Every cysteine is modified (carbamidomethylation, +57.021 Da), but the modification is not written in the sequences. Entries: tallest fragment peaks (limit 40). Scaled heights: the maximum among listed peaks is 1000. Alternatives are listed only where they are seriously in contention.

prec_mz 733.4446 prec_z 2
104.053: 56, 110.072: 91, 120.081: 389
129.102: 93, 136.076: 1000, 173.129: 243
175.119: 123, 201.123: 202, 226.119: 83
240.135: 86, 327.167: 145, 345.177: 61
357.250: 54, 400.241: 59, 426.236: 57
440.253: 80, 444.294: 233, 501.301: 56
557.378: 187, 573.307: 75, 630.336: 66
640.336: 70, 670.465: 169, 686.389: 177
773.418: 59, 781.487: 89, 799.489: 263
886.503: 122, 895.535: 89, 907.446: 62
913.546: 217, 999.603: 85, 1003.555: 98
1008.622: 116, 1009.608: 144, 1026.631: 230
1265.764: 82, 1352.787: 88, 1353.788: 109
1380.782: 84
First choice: ISGS[Dehydrated]ILNELIGLVR
ID confidence: low
Alternative assignments: ISGSILNE[Dehydrated]LIGLVR - very low
Observed mass: 1464.875 Da
Assigned peaks under the best match: a2 (173.129); y1 (175.119); b2 (201.123); b3-H2O (240.135); b4 (327.167); b5 (440.253); y4 (444.294); y5 (557.378); y6 (670.465); y7-H2O (781.487); y8-H2O (895.535); y8 (913.546); y9-H2O (1008.622); y9-NH3 (1009.608); y9 (1026.631); y12 (1265.764); y13 (1352.787); y13 13C (1353.788)

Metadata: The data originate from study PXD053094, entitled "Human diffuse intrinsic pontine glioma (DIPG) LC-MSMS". The analysed material came from Homo sapiens. enzyme=trypsin. Which instrument and fragmentation? Q Exactive HF and HCD.